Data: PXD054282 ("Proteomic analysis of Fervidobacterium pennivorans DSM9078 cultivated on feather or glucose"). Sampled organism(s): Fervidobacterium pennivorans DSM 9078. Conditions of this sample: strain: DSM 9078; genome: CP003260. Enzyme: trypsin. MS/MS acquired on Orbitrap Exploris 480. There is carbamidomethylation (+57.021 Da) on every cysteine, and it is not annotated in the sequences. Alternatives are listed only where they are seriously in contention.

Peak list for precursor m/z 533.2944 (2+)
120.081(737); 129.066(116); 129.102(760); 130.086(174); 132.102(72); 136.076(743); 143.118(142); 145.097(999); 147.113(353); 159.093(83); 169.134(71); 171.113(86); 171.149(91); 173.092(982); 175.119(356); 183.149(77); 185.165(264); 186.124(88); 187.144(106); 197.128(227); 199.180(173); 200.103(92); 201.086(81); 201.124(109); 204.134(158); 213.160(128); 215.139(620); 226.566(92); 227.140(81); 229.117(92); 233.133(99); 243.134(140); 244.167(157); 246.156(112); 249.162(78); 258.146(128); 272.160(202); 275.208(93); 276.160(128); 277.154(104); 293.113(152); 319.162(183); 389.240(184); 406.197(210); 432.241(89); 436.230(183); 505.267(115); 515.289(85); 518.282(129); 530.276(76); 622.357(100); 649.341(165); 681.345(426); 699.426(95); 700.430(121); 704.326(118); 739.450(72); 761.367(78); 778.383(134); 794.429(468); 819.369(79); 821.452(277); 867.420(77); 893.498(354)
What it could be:
  TAVLYEIEK (0.99)
Molecular formula: C49H80N10O16 | Calculated monoisotopic mass: 1064.5754 Da | Explained intensity: 61% | Protein match: tRNA N6-adenosine threonylcarbamoyltransferase (tsaD, H9UCB8) | Position in protein: 215-223 | Protein's organism: Fervidobacterium pennivorans
Ion assignments: 129.102 is y1-H2O+ | 130.086 is y1-NH3+ | 136.076 is Imm-Y | 143.118 is int(AV-CO) | 145.097 is a2+ | 147.113 is y1+ | 171.113 is int(AV) | 173.092 is b2+ | 185.165 is int(VL-CO) | 213.160 is int(VL) | 215.139 is int(EI-CO) | 243.134 is int(EI) | 244.167 is a3+ | 249.162 is int(LY-CO) | 258.146 is y2-H2O+ | 272.160 is b3+ | 277.154 is int(LY) | 293.113 is int(YE) | 389.240 is y3+ | 406.197 is int(LYE) | 505.267 is int(VLYE) | 518.282 is y4+ | 681.345 is y5+ | 794.429 is y6+ | 893.498 is y7+